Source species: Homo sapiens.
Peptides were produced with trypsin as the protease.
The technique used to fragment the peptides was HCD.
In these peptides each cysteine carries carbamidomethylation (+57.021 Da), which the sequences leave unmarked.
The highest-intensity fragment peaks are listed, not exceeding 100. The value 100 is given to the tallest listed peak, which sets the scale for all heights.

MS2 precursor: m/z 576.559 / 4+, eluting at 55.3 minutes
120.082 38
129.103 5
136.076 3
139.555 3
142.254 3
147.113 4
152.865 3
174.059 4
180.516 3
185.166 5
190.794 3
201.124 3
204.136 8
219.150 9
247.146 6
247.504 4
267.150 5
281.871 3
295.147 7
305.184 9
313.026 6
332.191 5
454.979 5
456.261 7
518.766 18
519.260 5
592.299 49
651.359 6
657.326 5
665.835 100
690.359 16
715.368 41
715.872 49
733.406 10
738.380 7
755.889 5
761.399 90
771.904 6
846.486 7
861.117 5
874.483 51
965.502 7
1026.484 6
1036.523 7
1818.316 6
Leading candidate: LARDYAAIVFFANNRFETGK, confident, 99%
PTMs: none | Calculated mass: 2302.1859 Da | Source protein: Acidic fibroblast growth factor intracellular-binding protein (FIBP, O43427) | Position in protein: 169-188 | Residues the ladder does not order: L1-D4, Y5-A6, A12-E17
Fragment ions: y(1) at 147.113; y(2) at 204.136; y(3) at 305.184; y(9) at 1036.523; y(9)^2 at 518.766; y(10)^2 at 592.299; y(11)^2 at 665.835; y(12)^2 at 715.368; y(13)^2 at 771.904; b(4) at 456.261; b(6) at 690.359; b(7) at 761.399; b(8) at 874.483; y(1)-H2O at 129.103; y(11)-NH3^2 at 657.326; a(7) at 733.406; a(8) at 846.486; int VF-CO at 219.150; int VF at 247.146; int FF-CO at 267.150; int FF at 295.147; immonium F at 120.082; immonium Y at 136.076; y(12)^2 isotope at 715.872